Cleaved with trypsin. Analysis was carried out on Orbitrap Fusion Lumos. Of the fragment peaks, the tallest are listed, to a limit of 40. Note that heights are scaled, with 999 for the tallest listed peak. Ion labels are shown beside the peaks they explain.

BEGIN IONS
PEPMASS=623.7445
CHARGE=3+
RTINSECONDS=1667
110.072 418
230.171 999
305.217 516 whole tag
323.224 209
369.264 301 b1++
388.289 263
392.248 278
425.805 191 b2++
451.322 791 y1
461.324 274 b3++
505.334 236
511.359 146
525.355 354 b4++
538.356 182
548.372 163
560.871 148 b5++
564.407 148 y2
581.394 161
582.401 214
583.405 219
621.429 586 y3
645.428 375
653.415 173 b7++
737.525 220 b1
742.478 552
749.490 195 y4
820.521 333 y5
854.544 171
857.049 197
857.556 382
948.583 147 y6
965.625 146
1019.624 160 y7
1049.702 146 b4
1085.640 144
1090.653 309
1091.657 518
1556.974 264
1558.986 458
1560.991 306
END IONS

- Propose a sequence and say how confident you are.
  {"[TMTpro]-K[TMTpro]IAQAQGLK[TMTpro]": "confident, 99%"}

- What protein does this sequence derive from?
  Adenosine 5'-monophosphoramidase HINT2 (Hint2, Q9D0S9), residues 120 to 128.

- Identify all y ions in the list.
  y1, y2, y3, y4, y5, y6 and y7.

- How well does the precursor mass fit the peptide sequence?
  Referenced to the computed m/z of 623.7416, the error is +4.7 ppm.

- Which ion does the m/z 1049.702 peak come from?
  m/z 1049.702 is due to b4, that is, the first 4 residues (KIAQ), charge 1+.